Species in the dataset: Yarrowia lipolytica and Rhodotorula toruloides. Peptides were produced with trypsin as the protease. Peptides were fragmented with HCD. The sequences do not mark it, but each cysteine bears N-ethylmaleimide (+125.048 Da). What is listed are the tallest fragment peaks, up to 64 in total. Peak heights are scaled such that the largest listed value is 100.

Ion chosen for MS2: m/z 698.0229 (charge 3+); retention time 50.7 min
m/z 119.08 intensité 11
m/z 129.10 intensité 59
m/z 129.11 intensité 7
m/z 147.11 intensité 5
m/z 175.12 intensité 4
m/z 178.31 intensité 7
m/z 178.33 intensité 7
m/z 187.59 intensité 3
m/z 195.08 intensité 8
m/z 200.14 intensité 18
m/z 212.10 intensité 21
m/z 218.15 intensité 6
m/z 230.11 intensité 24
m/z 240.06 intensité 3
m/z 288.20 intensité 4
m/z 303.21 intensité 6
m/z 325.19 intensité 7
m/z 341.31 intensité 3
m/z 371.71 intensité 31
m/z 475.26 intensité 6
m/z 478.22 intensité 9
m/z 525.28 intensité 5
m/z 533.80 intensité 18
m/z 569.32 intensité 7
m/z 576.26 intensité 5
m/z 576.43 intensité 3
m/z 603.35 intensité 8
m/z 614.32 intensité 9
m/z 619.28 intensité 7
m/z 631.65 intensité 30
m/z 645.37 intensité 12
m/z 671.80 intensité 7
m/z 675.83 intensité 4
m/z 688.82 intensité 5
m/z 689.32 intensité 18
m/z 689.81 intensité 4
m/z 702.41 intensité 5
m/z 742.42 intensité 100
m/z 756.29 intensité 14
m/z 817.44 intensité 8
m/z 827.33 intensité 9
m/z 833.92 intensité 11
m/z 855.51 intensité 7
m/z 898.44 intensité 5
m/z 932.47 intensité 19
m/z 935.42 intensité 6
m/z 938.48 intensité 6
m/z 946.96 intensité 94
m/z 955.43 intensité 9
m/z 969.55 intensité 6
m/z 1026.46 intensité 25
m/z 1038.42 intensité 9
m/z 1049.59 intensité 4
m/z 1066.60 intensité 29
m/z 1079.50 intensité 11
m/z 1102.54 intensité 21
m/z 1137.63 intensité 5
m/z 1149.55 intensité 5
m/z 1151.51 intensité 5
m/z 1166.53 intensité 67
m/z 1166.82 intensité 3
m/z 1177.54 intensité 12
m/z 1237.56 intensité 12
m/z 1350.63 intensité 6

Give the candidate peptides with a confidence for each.
1) AKPEGGWNDAPNLPGLGDRK	0.99

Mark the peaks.
y1-H2O = 129.10; R immonium = 129.11; y1 = 147.11; b2 = 200.14; internal-PN = 212.10; y2 = 303.21; internal-PNL = 325.19; y7++ = 371.71; y4 = 475.26; b9++ = 478.22; y10-NH3++ = 525.28; y10++ = 533.80; y11++ = 569.32; b12++ = 619.28; y18+++ = 631.65; y6 = 645.37; b13++ = 675.83; y7 = 742.42; y16++ = 833.92; y8 = 855.51; y17++ = 898.44; y18++ = 946.96; b9 = 955.43; y9 = 969.55; b10 = 1026.46; y10-NH3 = 1049.59; y10 = 1066.60; y11 = 1137.63; b12 = 1237.56; b13 = 1350.63
Further peaks fit a co-eluting peptide: TQSM(+15.99)DDVDTVLR (2+), giving y1 = 175.12; b2 = 230.11; y2 = 288.20; y5 = 603.35; y6 = 702.41; y7 = 817.44; y8 = 932.47; y9 = 1079.50; y10 = 1166.53